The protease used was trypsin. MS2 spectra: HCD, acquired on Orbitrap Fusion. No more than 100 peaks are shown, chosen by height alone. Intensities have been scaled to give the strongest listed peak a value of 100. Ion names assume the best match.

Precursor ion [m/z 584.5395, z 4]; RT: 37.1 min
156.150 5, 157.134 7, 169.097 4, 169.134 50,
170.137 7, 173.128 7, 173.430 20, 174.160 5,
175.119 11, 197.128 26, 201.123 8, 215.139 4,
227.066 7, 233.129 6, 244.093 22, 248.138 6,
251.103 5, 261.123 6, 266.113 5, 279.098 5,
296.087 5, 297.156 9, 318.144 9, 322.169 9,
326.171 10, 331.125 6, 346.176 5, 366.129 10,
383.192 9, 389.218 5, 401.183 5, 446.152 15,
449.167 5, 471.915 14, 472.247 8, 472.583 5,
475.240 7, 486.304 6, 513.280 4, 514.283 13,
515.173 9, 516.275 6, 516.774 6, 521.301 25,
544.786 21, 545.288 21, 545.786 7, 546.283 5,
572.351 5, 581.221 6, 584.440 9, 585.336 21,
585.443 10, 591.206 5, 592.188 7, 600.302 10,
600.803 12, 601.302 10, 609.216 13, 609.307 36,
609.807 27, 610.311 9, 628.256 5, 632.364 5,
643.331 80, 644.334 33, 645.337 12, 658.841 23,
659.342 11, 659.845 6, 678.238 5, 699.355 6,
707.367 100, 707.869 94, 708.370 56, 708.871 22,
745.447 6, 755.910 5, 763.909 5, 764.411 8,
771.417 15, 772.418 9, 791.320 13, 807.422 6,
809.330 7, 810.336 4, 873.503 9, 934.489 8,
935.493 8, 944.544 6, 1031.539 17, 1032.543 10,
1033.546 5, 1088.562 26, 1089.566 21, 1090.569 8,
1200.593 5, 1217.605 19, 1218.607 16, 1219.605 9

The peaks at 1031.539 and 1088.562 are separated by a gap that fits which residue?
The spacing of 57.023 matches glycine (G), whose residue mass is 57.021.

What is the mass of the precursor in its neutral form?
Using (m/z − 1.00728) × 4, the mass is 2334.129 Da.

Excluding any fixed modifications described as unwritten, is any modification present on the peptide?
Negative.

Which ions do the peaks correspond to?
169.097 int. PA, 169.134 int. PV-CO, 170.137 int. PV-CO 13C, 173.128 int. LS-CO, 175.119 y1, 197.128 int. PV, 201.123 int. LS, 227.066 b2-NH3, 233.129 int. PY-CO, 244.093 b2, 251.103 int. DY-CO, 261.123 int. PY, 279.098 int. DY, 318.144 int. GPY, 322.169 y5^2+, 326.171 int. PVE, 331.125 b3, 366.129 int. SDY, 383.192 int. PVEG, 389.218 int. PYK, 446.152 b4, 471.915 y12^3+, 472.247 y12^3+ 13C, 472.583 y12^3+ 13C2, 475.240 y3, 516.275 y8^2+, 516.774 y8^2+ 13C, 544.786 y9^2+, 545.288 y9^2+ 13C, 545.786 y9^2+ 13C2, 546.283 y9^2+ 13C3, 581.221 a5, 591.206 b5-H2O, 592.188 b5-NH3, 600.302 y10-H2O^2+, 600.803 y10-H2O^2+ 13C, 601.302 y10-H2O^2+ 13C2, 609.216 b5, 609.307 y10^2+, 609.807 y10^2+ 13C, 610.311 y10^2+ 13C2, 643.331 y5, 644.334 y5 13C, 645.337 y5 13C2, 658.841 y11^2+, 659.342 y11^2+ 13C, 659.845 y11^2+ 13C2, 707.367 y12^2+, 707.869 y12^2+ 13C, 708.370 y12^2+ 13C2, 708.871 y12^2+ 13C3, 763.909 y13^2+, 764.411 y13^2+ 13C, 791.320 b7-H2O, 807.422 y14^2+, 809.330 b7, 810.336 b7 13C, 934.489 y7, 935.493 y7 13C, 1031.539 y8, 1032.543 y8 13C, 1033.546 y8 13C2, 1088.562 y9, 1089.566 y9 13C, 1090.569 y9 13C2, 1217.605 y10, 1218.607 y10 13C, 1219.605 y10 13C2

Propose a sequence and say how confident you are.
* DQSDYLSIPVEGPYKPAHYR (99%)

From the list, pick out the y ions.
y1, y3, y5, y7, y8, y9, y10, y11, y12, y13 and y14.

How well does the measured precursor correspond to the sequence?
Against the calculated m/z of 584.5393, the error is +0.4 ppm.

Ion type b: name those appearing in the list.
b2, b3, b4, b5 and b7.